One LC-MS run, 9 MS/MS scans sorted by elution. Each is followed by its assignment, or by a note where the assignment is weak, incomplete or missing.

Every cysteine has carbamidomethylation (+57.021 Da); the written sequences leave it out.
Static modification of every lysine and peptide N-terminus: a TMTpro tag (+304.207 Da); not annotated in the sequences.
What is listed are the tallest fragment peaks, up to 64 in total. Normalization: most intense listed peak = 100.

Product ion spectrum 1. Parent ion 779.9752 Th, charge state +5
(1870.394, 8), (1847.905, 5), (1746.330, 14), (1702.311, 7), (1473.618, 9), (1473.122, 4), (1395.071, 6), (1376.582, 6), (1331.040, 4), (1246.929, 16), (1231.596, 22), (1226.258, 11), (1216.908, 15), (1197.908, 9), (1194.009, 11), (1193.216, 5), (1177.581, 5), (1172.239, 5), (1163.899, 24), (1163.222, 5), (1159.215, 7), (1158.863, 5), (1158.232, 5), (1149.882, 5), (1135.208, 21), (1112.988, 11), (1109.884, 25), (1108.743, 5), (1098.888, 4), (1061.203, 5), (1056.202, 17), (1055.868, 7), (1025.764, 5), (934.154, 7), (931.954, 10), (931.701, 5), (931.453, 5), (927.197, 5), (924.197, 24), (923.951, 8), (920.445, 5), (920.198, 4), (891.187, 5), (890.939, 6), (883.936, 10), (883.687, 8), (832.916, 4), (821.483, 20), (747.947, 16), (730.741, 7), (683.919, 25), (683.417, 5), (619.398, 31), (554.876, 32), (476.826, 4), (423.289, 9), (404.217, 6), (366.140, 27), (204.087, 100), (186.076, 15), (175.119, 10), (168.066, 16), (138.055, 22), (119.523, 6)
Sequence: none found

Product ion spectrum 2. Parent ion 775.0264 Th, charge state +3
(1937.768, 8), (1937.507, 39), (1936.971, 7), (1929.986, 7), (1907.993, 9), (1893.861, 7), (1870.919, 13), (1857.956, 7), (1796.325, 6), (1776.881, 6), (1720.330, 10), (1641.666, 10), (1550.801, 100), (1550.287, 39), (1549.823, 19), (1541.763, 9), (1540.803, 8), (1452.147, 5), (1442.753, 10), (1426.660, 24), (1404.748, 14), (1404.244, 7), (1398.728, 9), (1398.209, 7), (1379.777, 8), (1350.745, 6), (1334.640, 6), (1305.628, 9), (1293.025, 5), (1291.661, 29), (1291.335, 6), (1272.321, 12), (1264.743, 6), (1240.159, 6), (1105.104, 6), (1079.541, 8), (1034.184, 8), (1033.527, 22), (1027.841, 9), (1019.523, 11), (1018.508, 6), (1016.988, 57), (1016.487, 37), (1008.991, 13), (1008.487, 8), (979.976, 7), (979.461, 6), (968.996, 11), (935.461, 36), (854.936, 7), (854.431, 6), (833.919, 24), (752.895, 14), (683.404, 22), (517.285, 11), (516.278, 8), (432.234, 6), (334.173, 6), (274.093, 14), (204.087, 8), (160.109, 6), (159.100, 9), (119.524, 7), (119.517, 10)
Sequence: no confident match

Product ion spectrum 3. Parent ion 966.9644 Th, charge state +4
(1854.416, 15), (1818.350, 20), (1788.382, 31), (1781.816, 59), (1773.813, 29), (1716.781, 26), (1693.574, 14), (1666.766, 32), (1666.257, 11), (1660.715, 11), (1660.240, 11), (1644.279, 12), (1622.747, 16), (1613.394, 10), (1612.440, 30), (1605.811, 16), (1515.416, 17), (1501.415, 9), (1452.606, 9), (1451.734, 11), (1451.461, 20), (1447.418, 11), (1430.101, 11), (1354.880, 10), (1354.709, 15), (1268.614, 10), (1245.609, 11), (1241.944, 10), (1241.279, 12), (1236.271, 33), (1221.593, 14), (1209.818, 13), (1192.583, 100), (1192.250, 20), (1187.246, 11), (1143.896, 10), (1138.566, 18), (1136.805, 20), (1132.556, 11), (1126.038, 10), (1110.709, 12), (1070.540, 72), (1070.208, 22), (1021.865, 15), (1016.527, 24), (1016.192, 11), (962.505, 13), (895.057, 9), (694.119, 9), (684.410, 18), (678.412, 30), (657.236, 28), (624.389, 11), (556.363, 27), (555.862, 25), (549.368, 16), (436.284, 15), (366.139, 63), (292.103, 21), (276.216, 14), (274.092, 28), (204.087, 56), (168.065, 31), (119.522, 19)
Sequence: not identified

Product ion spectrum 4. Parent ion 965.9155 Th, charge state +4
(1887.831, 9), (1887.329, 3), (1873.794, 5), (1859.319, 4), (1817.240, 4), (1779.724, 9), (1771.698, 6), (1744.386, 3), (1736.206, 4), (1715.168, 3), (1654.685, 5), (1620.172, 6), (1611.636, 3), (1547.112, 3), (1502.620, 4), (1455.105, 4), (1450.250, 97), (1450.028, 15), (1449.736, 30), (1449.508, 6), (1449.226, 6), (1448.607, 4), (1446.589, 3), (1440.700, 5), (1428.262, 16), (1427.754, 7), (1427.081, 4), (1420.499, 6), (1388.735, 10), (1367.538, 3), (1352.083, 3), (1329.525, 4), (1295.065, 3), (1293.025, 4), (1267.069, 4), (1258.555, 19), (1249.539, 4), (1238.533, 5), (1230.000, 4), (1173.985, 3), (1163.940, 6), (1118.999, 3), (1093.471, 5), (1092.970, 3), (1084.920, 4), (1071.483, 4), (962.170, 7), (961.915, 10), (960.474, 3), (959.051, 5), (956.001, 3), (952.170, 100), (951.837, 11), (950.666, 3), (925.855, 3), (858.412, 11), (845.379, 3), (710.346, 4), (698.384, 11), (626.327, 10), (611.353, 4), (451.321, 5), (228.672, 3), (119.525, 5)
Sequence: no peptide assigned

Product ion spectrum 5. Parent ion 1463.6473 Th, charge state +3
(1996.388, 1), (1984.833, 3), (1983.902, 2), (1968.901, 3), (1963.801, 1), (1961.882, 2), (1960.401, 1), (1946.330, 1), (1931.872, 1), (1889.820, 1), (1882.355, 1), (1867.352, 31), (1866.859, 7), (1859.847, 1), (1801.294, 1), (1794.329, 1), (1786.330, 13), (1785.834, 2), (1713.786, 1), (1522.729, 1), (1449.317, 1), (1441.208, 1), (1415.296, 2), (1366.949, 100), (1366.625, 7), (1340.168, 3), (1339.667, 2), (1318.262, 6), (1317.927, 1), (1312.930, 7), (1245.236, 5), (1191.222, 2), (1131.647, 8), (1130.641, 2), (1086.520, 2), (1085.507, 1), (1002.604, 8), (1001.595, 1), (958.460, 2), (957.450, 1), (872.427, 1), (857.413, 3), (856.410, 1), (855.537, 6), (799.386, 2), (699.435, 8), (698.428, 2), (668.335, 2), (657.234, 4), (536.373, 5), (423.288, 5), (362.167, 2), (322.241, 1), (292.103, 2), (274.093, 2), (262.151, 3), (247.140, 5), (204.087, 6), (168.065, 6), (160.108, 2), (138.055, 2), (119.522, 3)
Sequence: no peptide assigned

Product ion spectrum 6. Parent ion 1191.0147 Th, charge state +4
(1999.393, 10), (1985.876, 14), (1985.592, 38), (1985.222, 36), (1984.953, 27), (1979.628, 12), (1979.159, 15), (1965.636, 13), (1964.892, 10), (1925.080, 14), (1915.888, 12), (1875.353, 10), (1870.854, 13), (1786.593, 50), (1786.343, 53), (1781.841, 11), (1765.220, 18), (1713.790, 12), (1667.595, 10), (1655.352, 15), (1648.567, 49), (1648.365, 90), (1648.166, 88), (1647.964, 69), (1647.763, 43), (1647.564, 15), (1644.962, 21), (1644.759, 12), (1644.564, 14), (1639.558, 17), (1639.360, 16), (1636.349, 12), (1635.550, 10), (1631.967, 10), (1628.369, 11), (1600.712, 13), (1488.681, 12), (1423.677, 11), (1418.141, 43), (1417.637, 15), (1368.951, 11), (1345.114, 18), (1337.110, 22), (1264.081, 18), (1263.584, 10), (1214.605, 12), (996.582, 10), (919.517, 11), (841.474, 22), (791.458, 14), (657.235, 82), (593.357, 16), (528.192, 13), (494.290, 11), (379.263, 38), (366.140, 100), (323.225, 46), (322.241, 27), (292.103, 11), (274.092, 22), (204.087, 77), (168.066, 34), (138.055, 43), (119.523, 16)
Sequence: unknown

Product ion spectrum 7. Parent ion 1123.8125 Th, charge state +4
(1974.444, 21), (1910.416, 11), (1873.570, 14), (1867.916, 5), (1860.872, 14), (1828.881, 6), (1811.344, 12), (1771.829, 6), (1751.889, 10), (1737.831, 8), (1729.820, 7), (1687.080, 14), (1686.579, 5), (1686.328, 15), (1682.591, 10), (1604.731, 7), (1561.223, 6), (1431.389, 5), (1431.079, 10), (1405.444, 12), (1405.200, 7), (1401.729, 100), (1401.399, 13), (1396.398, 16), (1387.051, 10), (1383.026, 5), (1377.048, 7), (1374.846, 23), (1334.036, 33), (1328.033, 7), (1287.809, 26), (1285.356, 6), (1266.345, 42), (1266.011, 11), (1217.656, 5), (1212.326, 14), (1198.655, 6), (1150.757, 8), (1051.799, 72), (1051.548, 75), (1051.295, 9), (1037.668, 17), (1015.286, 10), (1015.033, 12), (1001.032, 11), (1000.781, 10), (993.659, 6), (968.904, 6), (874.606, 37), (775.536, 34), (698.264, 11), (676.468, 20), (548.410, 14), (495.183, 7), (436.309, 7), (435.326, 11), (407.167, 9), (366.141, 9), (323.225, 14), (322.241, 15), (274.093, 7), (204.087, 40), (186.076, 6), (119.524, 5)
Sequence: no peptide assigned

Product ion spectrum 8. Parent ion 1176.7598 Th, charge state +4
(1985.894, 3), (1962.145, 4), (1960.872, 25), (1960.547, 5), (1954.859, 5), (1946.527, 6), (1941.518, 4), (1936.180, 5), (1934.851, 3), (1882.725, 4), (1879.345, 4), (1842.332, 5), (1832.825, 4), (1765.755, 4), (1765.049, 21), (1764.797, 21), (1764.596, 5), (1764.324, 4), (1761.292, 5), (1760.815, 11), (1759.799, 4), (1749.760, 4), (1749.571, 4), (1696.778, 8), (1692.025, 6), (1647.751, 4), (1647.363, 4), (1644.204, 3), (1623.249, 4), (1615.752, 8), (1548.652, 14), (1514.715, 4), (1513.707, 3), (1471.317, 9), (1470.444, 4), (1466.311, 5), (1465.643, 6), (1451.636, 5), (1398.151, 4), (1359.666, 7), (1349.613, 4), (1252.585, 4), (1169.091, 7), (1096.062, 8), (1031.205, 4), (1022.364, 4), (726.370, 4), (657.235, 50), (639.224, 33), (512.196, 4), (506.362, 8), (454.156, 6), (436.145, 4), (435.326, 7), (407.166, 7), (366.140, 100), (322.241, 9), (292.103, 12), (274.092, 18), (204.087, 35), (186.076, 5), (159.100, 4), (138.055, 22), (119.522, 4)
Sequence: unassigned

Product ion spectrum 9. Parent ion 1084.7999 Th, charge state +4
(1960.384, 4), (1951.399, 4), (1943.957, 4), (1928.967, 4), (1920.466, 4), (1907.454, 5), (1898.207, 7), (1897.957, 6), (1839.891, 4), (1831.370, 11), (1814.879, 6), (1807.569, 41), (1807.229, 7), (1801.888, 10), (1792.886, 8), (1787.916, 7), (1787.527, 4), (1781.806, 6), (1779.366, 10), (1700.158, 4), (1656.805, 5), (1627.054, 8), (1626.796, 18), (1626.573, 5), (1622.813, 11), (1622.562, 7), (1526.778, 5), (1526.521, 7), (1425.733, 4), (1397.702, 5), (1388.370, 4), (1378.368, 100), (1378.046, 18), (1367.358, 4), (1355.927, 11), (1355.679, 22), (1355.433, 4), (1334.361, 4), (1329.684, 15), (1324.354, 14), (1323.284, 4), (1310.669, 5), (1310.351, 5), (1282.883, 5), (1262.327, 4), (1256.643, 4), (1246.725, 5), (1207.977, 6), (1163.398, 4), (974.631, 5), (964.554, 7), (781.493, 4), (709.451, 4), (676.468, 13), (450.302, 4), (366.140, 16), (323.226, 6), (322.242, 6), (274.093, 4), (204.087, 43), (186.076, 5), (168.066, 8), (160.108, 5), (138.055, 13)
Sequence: no reliable match

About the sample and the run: The material is from Homo sapiens. Glycoproteomic profiling of human aortic valve leaflets to study extracellular matrix and proteoglycan (hyalectan) remodeling in calcific aortic valve disease. Control valves from transplant donors were compared with noncalcified and calcified regions of diseased valves, multiplexed by TMTpro labelling with a pooled reference channel. Conditions of this sample: material: aortic valve leaflet; extract: guanidine HCl extract, glycopeptide enriched (HILIC-Z); multiplexed groups: control valve, noncalcified and calcified regions of diseased valve, pooled reference. Proteins were proteolysed with trypsin. Mass spectrometer Orbitrap Ascend, fragmentation EThcD.